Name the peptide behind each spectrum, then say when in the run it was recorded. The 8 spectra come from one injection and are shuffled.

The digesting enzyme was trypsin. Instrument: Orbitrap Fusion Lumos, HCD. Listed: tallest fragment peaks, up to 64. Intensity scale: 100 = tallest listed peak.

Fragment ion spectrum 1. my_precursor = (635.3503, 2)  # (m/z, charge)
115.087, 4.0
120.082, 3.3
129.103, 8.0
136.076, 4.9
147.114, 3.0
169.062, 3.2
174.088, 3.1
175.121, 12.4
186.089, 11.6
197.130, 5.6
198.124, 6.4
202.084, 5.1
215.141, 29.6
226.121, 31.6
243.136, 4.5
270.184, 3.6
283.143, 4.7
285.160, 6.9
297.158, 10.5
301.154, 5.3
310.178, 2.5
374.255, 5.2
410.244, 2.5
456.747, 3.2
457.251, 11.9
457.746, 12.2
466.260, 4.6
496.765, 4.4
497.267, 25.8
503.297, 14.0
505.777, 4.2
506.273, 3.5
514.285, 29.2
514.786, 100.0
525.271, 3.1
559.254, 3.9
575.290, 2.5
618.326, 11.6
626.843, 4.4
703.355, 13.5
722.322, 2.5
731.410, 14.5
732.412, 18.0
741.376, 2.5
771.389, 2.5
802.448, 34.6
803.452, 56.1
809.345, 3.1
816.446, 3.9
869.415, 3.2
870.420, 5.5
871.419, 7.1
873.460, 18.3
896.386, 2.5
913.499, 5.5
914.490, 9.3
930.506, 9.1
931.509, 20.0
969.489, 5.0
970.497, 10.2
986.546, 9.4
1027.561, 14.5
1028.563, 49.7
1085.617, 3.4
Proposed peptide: ELPQALDEAKR
Estimated confidence: secure, 99%
Competing matches: none
Fragment assignments:
y1	175.121
y3	374.255
y4	503.297
y5	618.326
y6	731.410
y7	802.448
y8	930.506
y9	1027.561
y9^2	514.285
b2	243.136
y5-17^2	301.154
y8-18^2	456.747
a2	215.141
int(PQA)	297.158
int(LPQA)	410.244
int(PQALD)	525.271
RT: 41.5 min

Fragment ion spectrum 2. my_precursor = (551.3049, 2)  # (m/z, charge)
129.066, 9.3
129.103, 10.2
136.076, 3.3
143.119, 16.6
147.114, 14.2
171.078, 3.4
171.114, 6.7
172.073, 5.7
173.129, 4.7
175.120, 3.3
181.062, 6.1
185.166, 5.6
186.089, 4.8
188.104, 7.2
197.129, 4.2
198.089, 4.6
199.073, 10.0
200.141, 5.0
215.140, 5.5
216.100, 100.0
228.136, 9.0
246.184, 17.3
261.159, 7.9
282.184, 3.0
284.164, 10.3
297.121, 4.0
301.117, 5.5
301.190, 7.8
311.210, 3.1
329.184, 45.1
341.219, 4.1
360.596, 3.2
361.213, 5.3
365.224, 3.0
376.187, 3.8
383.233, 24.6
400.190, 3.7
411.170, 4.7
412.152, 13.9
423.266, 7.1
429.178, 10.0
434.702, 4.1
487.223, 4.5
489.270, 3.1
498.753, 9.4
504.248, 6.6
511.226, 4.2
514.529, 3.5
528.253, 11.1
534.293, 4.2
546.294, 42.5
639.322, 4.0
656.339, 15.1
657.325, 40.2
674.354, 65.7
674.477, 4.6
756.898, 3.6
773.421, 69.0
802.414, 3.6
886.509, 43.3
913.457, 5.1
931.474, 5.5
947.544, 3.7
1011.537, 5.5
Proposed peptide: TNLVQGQDVK
Estimated confidence: secure, 99%
Competing matches: none
Fragment assignments:
y1	147.114
y2	246.184
y3	361.213
y4	489.270
y5	546.294
y6	674.354
y7	773.421
y8	886.509
b2	216.100
b3	329.184
y1-18	129.103
y6-18	656.339
y6-17	657.325
b2-18	198.089
b2-17	199.073
a2	188.104
a3	301.190
int(QG)	186.089
int(NL-28)	200.141
int(NL)	228.136
int(GQD)	301.117
int(LVQ)	341.219
int(GQDV)	400.190
int(QGQD)	429.178
RT: 29.3 min

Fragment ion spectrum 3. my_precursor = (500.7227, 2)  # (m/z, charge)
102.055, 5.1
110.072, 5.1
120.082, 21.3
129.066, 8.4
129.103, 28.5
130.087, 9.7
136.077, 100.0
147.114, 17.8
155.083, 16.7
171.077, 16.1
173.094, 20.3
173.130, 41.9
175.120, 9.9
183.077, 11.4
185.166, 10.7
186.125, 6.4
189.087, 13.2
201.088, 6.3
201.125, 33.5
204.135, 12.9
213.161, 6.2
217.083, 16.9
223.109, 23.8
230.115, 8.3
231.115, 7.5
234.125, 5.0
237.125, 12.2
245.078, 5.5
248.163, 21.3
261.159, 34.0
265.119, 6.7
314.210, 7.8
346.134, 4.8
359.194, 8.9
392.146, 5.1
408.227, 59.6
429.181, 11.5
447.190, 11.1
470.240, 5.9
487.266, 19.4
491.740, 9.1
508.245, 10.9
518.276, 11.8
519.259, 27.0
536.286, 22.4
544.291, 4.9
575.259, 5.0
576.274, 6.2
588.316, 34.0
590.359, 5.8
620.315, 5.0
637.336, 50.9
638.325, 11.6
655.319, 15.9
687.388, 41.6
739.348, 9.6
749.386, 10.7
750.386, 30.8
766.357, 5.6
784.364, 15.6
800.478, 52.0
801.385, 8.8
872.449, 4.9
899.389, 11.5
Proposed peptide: TDEFMETK
Estimated confidence: secure, 99%
Competing matches: none
Fragment assignments:
y1	147.114
y2	248.163
y4	508.245
y5	655.319
y6	784.364
y7	899.389
b2	217.083
y1-18	129.103
y1-17	130.087
y3-18	359.194
y6-18	766.357
a2	189.087
Imm-E	102.055
Imm-F	120.082
Probable second peptide in the scan: TVIVTPSQR (2+, m/z 500.80): y1 175.120, b2 201.125, b3 314.210, y4 487.266, y5 588.316, y6 687.388
RT: 35.2 min

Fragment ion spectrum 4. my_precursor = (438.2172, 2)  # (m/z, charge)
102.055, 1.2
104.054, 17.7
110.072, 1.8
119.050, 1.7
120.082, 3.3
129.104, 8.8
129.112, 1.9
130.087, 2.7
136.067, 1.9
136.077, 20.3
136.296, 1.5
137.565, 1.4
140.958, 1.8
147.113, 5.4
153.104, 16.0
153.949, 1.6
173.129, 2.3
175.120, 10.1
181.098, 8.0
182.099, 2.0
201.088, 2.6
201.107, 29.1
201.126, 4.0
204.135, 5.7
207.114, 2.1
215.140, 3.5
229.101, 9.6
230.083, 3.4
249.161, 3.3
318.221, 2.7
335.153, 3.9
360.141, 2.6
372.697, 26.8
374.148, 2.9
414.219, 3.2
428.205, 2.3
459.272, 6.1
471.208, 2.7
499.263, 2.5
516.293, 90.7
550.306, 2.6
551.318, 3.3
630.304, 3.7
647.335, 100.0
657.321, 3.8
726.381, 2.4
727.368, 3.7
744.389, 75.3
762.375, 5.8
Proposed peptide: MPMGGQVR
Estimated confidence: secure, 98%
Competing matches: none
Fragment assignments:
y1	175.120
y4	459.272
y5	516.293
y6	647.335
y7	744.389
y7^2	372.697
b2	229.101
b3	360.141
y5-17	499.263
y6-17	630.304
y7-17	727.368
a2	201.107
int(PMGGQ)	471.208
Imm-M	104.054
RT: 27.4 min

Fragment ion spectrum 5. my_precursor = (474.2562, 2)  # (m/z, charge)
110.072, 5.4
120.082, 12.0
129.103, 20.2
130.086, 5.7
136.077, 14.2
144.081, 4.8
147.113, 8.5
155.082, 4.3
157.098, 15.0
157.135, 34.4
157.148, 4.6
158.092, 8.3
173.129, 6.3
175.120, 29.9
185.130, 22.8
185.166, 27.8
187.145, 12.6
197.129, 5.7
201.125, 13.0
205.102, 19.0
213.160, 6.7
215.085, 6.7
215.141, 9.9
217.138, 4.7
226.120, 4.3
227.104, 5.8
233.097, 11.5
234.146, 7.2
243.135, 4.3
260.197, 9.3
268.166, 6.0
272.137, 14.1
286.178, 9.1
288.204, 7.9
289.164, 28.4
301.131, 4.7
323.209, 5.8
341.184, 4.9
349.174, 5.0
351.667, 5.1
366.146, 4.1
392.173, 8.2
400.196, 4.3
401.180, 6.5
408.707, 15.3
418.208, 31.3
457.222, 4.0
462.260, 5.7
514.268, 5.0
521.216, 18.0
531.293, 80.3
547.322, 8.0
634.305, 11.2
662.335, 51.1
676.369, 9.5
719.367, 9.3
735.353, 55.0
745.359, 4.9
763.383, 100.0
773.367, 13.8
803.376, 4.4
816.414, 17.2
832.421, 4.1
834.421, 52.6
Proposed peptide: LATMIENR
Estimated confidence: secure, 99%
Competing matches: none
Fragment assignments:
y1	175.120
y2	289.164
y3	418.208
y4	531.293
y5	662.335
y6	763.383
y7	834.421
b2	185.130
b3	286.178
y1-17	158.092
y2-17	272.137
y3-18	400.196
y3-17	401.180
y4-17	514.268
y7-18	816.414
y7-18^2	408.707
b3-18	268.166
a2	157.135
int(TM-28)	205.102
int(TM-18)	215.085
int(IE-28)	215.141
int(TM)	233.097
int(IE)	243.135
RT: 39.0 min

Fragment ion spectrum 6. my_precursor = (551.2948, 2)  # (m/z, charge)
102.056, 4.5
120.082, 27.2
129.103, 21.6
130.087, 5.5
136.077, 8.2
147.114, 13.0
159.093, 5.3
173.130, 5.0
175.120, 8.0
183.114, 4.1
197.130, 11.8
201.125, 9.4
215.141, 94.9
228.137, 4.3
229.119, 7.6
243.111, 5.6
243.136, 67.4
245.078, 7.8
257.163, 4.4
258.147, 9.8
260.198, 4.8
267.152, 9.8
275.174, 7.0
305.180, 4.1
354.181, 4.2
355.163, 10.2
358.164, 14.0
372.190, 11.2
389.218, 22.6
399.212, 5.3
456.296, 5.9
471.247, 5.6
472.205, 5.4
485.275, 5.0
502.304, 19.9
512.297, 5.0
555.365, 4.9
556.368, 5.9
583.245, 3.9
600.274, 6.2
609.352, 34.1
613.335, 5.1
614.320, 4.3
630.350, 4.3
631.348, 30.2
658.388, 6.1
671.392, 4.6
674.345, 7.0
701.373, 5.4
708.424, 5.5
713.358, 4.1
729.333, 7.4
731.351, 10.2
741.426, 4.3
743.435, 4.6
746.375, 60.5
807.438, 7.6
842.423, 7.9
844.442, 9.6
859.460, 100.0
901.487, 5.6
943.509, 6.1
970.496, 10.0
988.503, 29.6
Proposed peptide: LEIDELNQK
Estimated confidence: secure, 99%
Competing matches: none
Fragment assignments:
y1	147.114
y2	275.174
y3	389.218
y4	502.304
y5	631.348
y6	746.375
y7	859.460
y8	988.503
b2	243.136
b4	471.247
y1-18	129.103
y1-17	130.087
y2-18	257.163
y2-17	258.147
y3-17	372.190
y4-17	485.275
y5-18	613.335
y5-17	614.320
y8-18	970.496
a2	215.141
int(ID-28)	201.125
int(LN)	228.137
int(ID)	229.119
int(NQ)	243.111
int(DE)	245.078
int(EID)	358.164
int(DELN)	472.205
Imm-E	102.056
RT: 50.1 min

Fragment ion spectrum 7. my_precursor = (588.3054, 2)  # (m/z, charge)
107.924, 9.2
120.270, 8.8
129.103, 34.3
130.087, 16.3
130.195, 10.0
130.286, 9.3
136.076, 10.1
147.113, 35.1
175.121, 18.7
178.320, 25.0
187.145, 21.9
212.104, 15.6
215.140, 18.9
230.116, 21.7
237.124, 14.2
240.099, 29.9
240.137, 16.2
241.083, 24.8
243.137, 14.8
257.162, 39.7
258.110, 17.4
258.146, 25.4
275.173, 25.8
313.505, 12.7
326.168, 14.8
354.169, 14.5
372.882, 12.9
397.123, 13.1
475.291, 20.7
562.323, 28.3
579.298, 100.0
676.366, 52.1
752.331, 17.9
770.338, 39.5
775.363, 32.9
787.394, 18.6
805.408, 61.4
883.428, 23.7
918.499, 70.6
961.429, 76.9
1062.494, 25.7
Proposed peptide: QEIENSSIQK
Estimated confidence: secure, 99%
Competing matches: none
Fragment assignments:
y1	147.113
y2	275.173
y4	475.291
y5	562.323
y6	676.366
y7	805.408
y8	918.499
b2	258.110
y1-18	129.103
y1-17	130.087
y2-18	257.162
y2-17	258.146
y7-18	787.394
b2-18	240.099
b2-17	241.083
b3-17	354.169
b7-18	770.338
b8-18	883.428
a2	230.116
p-18^2	579.298
int(EI-28)	215.140
int(EI)	243.137
RT: 23.4 min

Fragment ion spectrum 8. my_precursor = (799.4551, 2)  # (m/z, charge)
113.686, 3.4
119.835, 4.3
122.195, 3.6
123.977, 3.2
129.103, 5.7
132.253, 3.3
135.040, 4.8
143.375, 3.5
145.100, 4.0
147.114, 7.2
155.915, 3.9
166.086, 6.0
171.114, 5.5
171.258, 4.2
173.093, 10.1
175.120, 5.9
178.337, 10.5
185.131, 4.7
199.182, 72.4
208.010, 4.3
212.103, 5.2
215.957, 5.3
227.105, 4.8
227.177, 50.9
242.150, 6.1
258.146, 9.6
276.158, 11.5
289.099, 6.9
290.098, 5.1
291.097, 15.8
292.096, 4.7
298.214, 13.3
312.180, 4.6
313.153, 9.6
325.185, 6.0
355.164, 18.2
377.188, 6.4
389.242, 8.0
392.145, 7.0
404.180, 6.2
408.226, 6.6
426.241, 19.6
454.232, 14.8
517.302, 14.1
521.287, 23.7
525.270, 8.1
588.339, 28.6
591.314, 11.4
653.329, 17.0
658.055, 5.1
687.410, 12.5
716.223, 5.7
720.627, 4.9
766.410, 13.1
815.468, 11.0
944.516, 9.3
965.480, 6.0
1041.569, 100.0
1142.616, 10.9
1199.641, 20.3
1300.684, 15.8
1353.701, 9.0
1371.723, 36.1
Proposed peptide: IIATGTPEQVAQIEK
Estimated confidence: probable, 90%
Competing matches: none
Fragment assignments:
y1	147.114
y2	276.158
y3	389.242
y4	517.302
y5	588.339
y6	687.410
y7	815.468
y8	944.516
y9	1041.569
y9^2	521.287
y10	1142.616
y11	1199.641
y12	1300.684
y13	1371.723
b2	227.177
b3	298.214
y1-18	129.103
y2-18	258.146
y11-18^2	591.314
y13-18	1353.701
a2	199.182
int(AT-28)	145.100
int(VA)	171.114
int(AT)	173.093
int(IA)	185.131
int(PE)	227.105
int(QI)	242.150
int(PEQ)	355.164
int(PEQV)	454.232
int(PEQVA)	525.270
int(PEQVAQ)	653.329
RT: 53.3 min